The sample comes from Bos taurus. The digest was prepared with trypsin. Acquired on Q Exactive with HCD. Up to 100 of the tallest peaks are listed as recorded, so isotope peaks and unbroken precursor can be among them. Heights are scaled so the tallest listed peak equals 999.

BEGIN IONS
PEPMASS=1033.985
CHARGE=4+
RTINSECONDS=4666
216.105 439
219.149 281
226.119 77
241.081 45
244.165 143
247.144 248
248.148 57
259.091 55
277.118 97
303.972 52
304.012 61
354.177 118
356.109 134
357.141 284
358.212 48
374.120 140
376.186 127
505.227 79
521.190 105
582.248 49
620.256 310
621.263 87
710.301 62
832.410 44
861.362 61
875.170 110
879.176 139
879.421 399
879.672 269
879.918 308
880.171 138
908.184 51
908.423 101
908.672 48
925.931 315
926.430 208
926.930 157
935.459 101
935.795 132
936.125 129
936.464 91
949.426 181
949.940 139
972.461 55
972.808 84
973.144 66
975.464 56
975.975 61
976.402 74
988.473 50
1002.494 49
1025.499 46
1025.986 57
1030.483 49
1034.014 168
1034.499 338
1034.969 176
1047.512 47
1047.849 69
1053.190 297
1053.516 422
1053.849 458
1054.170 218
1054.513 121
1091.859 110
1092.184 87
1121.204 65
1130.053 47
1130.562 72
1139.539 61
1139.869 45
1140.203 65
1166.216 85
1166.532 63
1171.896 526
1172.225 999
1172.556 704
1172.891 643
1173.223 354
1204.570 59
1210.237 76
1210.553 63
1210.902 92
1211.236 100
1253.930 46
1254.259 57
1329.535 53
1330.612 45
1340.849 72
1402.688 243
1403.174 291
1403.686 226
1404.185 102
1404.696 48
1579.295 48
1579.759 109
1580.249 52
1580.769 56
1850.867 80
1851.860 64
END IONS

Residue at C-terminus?
K, that is, lysine.

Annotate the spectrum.
219.15 (a2) | 226.12 (internal PQ) | 241.08 (internal EE-H2O) | 244.17 (y2) | 247.14 (b2) | 248.15 (b2 13C) | 259.09 (internal EE) | 277.12 (internal FE) | 354.18 (internal PQQ) | 356.11 (internal EED-H2O) | 357.14 (internal DPGS) | 358.21 (y3) | 374.12 (internal EED) | 376.19 (b3) | 505.23 (b4) | 521.19 (internal FEED) | 582.25 (internal PGSDPQ) | 620.26 (b5) | 621.26 (b5 13C) | 861.36 (b8) | 925.93 (y16++) | 926.43 (y16++ 13C) | 926.93 (y16++ 13C2) | 935.46 (y25+++) | 935.80 (y25+++ 13C) | 936.13 (y25+++ 13C2) | 936.46 (y25+++ 13C3) | 975.46 (y17++) | 976.40 (b9) | 988.47 (y8) | 1053.19 (y28+++) | 1053.52 (y28+++ 13C) | 1053.85 (y28+++ 13C2) | 1130.05 (y20++) | 1130.56 (y20++ 13C) | 1139.54 (y31+++) | 1139.87 (y31+++ 13C) | 1140.20 (y31+++ 13C2) | 1171.90 (y32+++) | 1172.23 (y32+++ 13C) | 1172.56 (y32+++ 13C2) | 1172.89 (y32+++ 13C3) | 1210.24 (y33+++) | 1329.54 (b12) | 1330.61 (y11) | 1402.69 (y25++) | 1579.30 (y28++) | 1850.87 (y16) | 1851.86 (y16 13C)

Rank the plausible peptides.
VFEEDPGSDPQQPTFSLTAHVPQAHSQDVNC[+57.0215]VAWNPK
Confidence: secure, 99%

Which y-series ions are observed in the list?
y2, y3, y8, y11, y16, y17, y20, y25, y28, y31, y32 and y33.

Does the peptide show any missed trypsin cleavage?
Missed sites: 0.